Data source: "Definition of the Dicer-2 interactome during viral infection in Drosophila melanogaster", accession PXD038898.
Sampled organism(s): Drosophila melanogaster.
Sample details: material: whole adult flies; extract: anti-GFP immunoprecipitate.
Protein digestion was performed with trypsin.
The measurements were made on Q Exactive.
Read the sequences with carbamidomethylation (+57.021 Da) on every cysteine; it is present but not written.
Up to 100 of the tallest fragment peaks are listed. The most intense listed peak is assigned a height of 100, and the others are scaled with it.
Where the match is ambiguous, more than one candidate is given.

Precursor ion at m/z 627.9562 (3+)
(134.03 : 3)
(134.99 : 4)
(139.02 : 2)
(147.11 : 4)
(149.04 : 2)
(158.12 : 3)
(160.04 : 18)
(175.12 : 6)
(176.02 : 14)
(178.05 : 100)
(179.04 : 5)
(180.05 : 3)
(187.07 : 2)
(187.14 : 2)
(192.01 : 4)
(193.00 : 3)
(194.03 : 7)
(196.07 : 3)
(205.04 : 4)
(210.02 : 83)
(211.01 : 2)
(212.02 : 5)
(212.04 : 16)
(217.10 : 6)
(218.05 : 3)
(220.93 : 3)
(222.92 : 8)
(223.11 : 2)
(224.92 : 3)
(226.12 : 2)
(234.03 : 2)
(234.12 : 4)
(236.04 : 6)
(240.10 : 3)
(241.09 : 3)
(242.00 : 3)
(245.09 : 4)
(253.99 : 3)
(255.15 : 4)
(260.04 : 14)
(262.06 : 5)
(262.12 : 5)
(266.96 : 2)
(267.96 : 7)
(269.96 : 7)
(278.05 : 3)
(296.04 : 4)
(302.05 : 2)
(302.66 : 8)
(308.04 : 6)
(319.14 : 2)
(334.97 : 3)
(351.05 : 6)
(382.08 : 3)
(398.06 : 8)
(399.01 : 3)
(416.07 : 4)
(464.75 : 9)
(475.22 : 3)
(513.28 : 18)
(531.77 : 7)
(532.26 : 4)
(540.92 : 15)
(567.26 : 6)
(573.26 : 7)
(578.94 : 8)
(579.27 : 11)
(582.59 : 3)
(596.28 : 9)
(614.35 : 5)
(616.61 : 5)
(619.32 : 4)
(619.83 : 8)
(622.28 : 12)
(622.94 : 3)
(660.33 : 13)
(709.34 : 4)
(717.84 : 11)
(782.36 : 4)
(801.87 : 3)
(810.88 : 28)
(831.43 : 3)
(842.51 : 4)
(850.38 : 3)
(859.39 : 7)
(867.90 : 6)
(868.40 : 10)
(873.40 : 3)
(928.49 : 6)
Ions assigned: y_1 175.12 | a_2 234.12 | b_2-NH3 245.09 | b_2 262.12 | y_5(2+) 302.66 | b_3 319.14 | y_8(2+) 475.22 | y_9(2+) 531.77 | y_14(3+) 540.92 | y_15(3+) 578.94 | y_15(3+) M+1 579.27 | y_10(2+) 596.28 | parent-NH3(3+) 622.28 | y_11(2+) 660.33 | y_12(2+) 717.84 | y_13(2+) 782.36 | y_14-H2O(2+) 801.87 | y_14(2+) 810.88 | y_15-NH3(2+) 859.39 | y_15(2+) 867.90 | y_15(2+) M+1 868.40
Interpretation: FNGEDKELSEESRGER (secure)
Molecular formula: C76H120N24O32; Calculated mass: 1880.8500 Da; Precursor error: -1.7 ppm; Bond coverage: 10 of 15; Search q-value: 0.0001; Neutral mass: 1880.847 Da; Order not shown by the fragments: S9-E11, S12-E15